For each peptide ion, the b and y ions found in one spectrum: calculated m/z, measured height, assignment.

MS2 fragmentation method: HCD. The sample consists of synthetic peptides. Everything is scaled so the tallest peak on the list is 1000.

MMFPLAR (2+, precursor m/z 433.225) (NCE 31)
175.12,130 y1
228.65,220 y4^2+
246.16,40 y2
263.09,330 b2
302.18,70 y5^2+
359.24,80 y3
410.16,30 b3
456.29,1000 y4
603.36,850 y5
734.40,290 y6

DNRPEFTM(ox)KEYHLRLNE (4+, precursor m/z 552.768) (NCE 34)
148.06,1000 y1
193.59,70 b3^2+
230.08,100 b2
242.12,10 b4^2+
261.15,310 y6^3+
262.10,80 y2
306.64,110 b5^2+
375.19,40 y3
380.17,30 b6^2+
386.18,470 b3
391.22,250 y6^2+
401.22,20 y9^3+
422.19,40 b10^3+
430.70,70 b7^2+
450.23,50 y10^3+
472.75,320 y7^2+
483.23,60 b4
483.91,120 y11^3+
531.29,450 y4
532.93,100 y12^3+
537.27,590 y8^2+
601.32,390 y9^2+
611.96,30 b14^3+
612.27,930 b5
632.78,100 b10^2+
644.37,580 y5
649.66,40 b15^3+
660.33,90 y15^3+
674.84,240 y10^2+
687.67,80 b16^3+
698.35,50 y16^3+
725.36,230 y11^2+
759.34,230 b6
781.43,160 y6
798.90,60 y12^2+
860.39,50 b7
944.49,110 y7
1073.54,90 y8

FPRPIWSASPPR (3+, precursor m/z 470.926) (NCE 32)
175.12,230 y1
185.12,180 y3^2+
201.12,40 b3^2+
228.63,80 y4^2+
245.13,30 b2
249.64,20 b4^2+
272.17,220 y2
306.19,50 b5^2+
369.22,720 y3
399.23,140 b6^2+
401.23,110 b3
442.74,100 b7^2+
456.26,1000 y4
478.26,30 b8^2+
521.78,20 b9^2+
527.29,680 y5
583.83,90 y10^2+
611.37,720 b5
614.33,910 y6
632.35,790 y11^2+
797.45,220 b6
800.40,90 y7
884.48,150 b7
955.51,70 b8
1010.54,40 y9

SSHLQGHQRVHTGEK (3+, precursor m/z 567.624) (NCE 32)
147.11,182 y1
312.13,409 b3
333.18,76 y3
425.21,91 b4
434.22,76 y4
546.29,197 y9^2+
553.27,76 b5
571.28,61 y5
574.80,333 y10^2+
638.83,575 y11^2+
695.37,1000 y12^2+
713.36,61 b13^2+
763.90,348 y13^2+
777.88,273 b14^2+

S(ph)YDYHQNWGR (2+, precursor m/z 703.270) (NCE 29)
175.12,190 y1
232.14,180 y2
399.19,390 y6^2+
418.22,170 y3
446.10,60 b3
480.73,730 y7^2+
532.26,450 y4
538.24,320 y8^2+
619.77,340 y9^2+
660.32,1000 y5
746.22,60 b5
797.38,680 y6
960.44,490 y7
1075.47,140 y8

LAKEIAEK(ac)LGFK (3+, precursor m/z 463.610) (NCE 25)
147.11,120 y1
185.13,120 b2
232.65,60 y4^2+
278.18,30 b5^2+
294.18,90 y2
313.22,30 b3
313.70,60 b6^2+
317.70,110 y5^2+
351.20,510 y3
378.22,50 b7^2+
382.22,60 y6^2+
417.74,150 y7^2+
442.27,180 b4
463.27,190 b8^2+
464.29,640 y4
555.35,240 b5
602.85,570 y10^2+
626.39,180 b6
634.39,470 y5
638.37,1000 y11^2+
755.43,110 b7
763.43,540 y6
834.47,170 y7
925.54,120 b8
947.56,70 y8
1076.60,120 y9
1095.64,10 b10